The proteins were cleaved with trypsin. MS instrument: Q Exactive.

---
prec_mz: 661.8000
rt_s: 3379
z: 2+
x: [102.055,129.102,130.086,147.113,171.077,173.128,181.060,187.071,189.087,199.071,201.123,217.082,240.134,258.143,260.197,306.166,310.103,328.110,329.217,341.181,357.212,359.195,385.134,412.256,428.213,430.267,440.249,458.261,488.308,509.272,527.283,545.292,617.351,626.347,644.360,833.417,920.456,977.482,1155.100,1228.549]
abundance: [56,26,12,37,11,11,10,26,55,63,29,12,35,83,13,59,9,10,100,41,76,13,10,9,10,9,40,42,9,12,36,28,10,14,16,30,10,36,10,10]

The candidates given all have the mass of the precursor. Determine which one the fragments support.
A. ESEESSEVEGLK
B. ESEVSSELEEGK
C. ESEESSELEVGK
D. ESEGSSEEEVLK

Best fit: D
Match counts for b and y ions: 4 for A, 3 for B, 3 for C and 7 for D.

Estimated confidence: 99%
Marked peaks:
a1 102.055
y1-H2O 129.102
y1-NH3 130.086
y1 147.113
a2 189.087
b2-H2O 199.071
b2 217.082
y2 260.197
b3-H2O 328.110
b4-H2O 385.134
y4 488.308
y5 617.351
y8 920.456
y9 977.482